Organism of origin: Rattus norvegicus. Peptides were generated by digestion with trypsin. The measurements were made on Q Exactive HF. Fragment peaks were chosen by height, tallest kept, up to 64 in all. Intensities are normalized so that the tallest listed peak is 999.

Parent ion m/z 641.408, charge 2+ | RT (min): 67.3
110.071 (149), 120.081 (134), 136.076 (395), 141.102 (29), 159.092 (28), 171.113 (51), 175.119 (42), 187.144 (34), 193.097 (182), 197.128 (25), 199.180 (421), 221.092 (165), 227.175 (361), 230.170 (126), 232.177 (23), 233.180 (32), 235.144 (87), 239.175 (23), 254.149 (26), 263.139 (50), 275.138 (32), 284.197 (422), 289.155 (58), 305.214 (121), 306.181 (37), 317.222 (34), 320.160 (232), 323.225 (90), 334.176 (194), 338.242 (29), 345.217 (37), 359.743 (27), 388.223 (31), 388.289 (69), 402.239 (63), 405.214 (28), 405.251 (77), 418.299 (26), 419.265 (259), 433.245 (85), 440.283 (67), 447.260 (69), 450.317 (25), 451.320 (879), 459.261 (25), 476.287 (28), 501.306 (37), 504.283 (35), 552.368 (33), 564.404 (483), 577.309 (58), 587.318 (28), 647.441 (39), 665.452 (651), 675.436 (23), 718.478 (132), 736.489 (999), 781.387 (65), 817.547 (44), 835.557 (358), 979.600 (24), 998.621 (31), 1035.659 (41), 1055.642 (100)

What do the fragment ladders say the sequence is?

From precursor m/z 641.408 and charge 2+, the neutral mass comes to 1280.801 Da.

With water plus a proton (19.018) as the starting point, the y ladder from the C-terminus reads:
y1 451.320: +432.302 = K(+304.21)
y2 564.404: +113.084 = L/I
y3 665.452: +101.048 = T
y4 736.489: +71.037 = A
y5 835.557: +99.068 = V
y6 998.621: +163.064 = Y
y7 1055.642: +57.021 = G
From the last y ion up to MH+: 226.17 = tentatively L/I + L/I

The b series goes from the N-terminus, and its starting value is a proton (1.007):
b2 227.175: +226.168 = tentatively L/I + L/I
b3 284.197: +57.022 = G
b4 447.260: +163.063 = Y

Combined: <226.168>GYVATLK[TMTpro]. These steps give only the mass of each gap. I and L are not distinguished.

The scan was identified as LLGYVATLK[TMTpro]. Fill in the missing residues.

- LL: calculated 226.168, observed 226.168
Peptide mass: 1280.803 Da (calculated).

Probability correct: 99%
Assigned peaks: 136.076 = imm Y; 171.113 = internal-LG; 193.097 = internal-GY-CO; 199.180 = a(2); 221.092 = internal-GY; 227.175 = b(2); 235.144 = internal-YV-CO; 263.139 = internal-YV; 284.197 = b(3); 305.214 = cleaved tag; 320.160 = internal-GYV; 334.176 = internal-LGY; 359.743 = y(4)-H2O(2+); 419.265 = a(4); 433.245 = internal-LGYV; 447.260 = b(4); 451.320 = y(1); 564.404 = y(2); 647.441 = y(3)-H2O; 665.452 = y(3); 718.478 = y(4)-H2O; 736.489 = y(4); 817.547 = y(5)-H2O; 835.557 = y(5); 998.621 = y(6); 1055.642 = y(7)